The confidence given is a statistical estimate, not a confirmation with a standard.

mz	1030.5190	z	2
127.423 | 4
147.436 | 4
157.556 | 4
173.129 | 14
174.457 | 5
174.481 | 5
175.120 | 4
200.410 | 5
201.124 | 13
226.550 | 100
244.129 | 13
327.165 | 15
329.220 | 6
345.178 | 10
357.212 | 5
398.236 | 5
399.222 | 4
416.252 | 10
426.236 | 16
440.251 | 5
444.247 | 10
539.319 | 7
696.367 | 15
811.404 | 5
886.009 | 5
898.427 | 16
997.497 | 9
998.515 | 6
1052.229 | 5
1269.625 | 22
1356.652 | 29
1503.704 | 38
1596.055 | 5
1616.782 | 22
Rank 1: TVSGVIFSGNTVSDSLYGTR (99%)
Modifications: none | Calculated monoisotopic mass: 2059.0222 Da | Precursor mass error: +0.6 ppm | Intensity explained: 62% | Bonds covered: 11 of 19 | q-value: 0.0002 | Neutral mass: 2059.023 Da
Fragment matches: 173.13 (a_2), 175.12 (y_1), 201.12 (b_2), 244.13 (internal VSG), 327.17 (b_4-H2O), 345.18 (b_4), 357.21 (internal SGVI), 416.25 (a_5), 426.24 (b_5-H2O), 444.25 (b_5), 539.32 (b_6-H2O), 696.37 (y_6), 811.40 (y_7), 898.43 (y_8), 997.50 (y_9), 1269.63 (y_12), 1356.65 (y_13), 1503.70 (y_14), 1616.78 (y_15)

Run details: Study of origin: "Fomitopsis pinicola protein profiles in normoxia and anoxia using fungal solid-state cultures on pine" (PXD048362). Taxonomy: Fomitopsis pinicola. The protease used was trypsin. Which instrument? Orbitrap Exploris 480.